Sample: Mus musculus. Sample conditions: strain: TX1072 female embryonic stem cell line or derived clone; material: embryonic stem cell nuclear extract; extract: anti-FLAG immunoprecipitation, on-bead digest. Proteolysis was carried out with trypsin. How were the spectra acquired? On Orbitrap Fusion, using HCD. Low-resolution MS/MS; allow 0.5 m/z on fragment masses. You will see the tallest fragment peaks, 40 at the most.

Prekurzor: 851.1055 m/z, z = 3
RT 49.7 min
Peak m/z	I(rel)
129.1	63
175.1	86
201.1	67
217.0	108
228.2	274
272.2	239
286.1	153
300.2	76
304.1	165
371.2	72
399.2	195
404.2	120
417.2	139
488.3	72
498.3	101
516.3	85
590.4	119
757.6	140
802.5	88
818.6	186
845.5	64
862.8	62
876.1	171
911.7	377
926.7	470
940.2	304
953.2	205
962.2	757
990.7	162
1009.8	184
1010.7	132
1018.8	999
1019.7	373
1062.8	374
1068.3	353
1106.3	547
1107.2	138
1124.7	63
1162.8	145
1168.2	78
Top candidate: SESLVLATDTNNNDFKLVADKTR, confident, 99%
Molecular formula: C108H179N31O40; Monoisotopic mass: 2550.2926 Da; Share of listed intensity explained: 58%; Bond coverage: 12 of 22; Protein: Junctional cadherin 5-associated protein (Jcad, Q5DTX6); Residues: 589-611; Observed mass: 2550.295 Da; Order not fixed by the main ion series: S1-E2, T10-K16, L17-V18, A19-D20, K21-T22
Assignments: [(175.1, "y1+"), (217.0, "b2+"), (286.1, "b3-H2O+"), (304.1, "b3+"), (399.2, "b4-H2O+"), (404.2, "y3+"), (417.2, "b4+"), (488.3, "a5+"), (498.3, "b5-H2O+"), (516.3, "b5+"), (590.4, "y5+"), (802.5, "y7+"), (818.6, "y14++"), (845.5, "p-H2O+++"), (876.1, "y15++"), (926.7, "y16++"), (953.2, "y17-H2O++"), (962.2, "y17++"), (1009.8, "y18-H2O++ or y18-NH3++"), (1018.8, "y18++"), (1068.3, "y19++"), (1124.7, "y20++"), (1168.2, "y21++")]